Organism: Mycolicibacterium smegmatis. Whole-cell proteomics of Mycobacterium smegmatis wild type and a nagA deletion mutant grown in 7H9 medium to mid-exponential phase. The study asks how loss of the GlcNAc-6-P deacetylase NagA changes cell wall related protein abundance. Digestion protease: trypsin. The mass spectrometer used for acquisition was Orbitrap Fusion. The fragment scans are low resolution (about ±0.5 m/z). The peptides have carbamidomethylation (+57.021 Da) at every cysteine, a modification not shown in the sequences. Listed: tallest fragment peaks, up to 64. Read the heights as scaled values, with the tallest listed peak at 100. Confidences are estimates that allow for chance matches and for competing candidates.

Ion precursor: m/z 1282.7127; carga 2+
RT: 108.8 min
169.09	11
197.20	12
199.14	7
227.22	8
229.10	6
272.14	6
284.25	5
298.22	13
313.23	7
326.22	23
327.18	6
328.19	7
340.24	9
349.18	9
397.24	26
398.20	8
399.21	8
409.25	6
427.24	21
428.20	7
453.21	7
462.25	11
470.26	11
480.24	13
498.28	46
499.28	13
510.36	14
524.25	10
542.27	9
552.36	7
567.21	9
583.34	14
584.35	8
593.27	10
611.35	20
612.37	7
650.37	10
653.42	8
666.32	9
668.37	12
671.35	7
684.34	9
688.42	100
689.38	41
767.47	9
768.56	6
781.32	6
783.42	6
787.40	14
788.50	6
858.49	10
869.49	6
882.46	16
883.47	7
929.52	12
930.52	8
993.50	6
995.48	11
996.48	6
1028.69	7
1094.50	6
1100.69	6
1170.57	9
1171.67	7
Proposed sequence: TPVEAIGVDLVAGTAAAVAAVPELTTK
Match probability: 99%
Molecular formula: C114H194N28O38; Backbone bonds with an ion: 18 of 26; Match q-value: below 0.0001; Protein: 5-methyltetrahydropteroyltriglutamate--homocysteine methyltransferase (metE, A0R6Q9); Taxon: Mycolicibacterium smegmatis
Assigned peaks: {"y3": 349.18, "y4": 462.25, "y6": 688.42, "y7": 787.40, "y8": 858.49, "y9": 929.52, "y10": 1028.69, "y12": 1170.57, "b2": 199.14, "b3": 298.22, "b4": 427.24, "b5": 498.28, "b6": 611.35, "b7": 668.37, "b8": 767.47, "b9": 882.46, "b10": 995.48, "b11": 1094.50, "y6-NH3": 671.35, "b4-H2O": 409.25, "b5-H2O": 480.24, "b6-H2O": 593.27, "b7-H2O": 650.37, "a4": 399.21, "a5": 470.26, "a6": 583.34, "b4 M+1": 428.20, "b5 M+1": 499.28, "b6 M+1": 612.37, "y6 M+1": 689.38, "y7 M+1": 788.50, "b9 M+1": 883.47, "y9 M+1": 930.52, "b10 M+1": 996.48, "y12 M+1": 1171.67}